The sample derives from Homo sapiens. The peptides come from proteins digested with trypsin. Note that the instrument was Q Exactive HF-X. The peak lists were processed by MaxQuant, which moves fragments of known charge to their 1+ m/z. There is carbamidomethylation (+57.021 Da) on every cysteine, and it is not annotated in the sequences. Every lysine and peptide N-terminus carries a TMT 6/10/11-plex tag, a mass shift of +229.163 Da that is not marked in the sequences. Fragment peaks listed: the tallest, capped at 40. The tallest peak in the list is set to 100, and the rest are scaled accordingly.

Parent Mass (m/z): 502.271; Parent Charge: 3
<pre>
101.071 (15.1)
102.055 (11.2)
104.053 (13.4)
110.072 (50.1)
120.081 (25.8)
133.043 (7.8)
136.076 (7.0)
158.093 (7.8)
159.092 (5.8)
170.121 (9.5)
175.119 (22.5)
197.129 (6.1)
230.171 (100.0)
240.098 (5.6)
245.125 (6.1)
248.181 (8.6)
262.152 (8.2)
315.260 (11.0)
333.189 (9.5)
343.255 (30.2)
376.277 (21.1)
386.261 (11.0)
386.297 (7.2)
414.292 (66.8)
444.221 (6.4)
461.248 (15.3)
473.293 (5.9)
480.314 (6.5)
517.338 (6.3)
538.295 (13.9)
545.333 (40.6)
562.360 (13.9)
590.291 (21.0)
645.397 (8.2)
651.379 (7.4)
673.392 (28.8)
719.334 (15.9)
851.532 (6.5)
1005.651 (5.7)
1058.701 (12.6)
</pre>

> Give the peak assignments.
- 175.119: y1 +R
- 262.152: y2 +S
- 333.189: y3 +A
- 461.248: y4 +Q
- 590.291: y5 +E
- 719.334: y6 +E
- 343.255: b1 +L
- 414.292: b2 +A
- 545.333: b3 +M
- 673.392: b4 +Q
- 158.093: y1-NH3
- 245.125: y2-NH3
- 444.221: y4-NH3
- 315.260: a1
- 386.297: a2
- 517.338: a3
- 645.397: a4
- 101.071: immonium Q
- 102.055: immonium E
- 104.053: immonium M
- 230.171: tag ion

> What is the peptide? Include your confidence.
LAMQLEEQASR
Probability: 0.99

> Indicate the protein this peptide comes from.
Kinesin-like protein KIF2C (KIF2C, Q99661), residues 706 to 716.

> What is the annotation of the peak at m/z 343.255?
mz=343.255; ion=b1; description=the first residue (L), charge 1+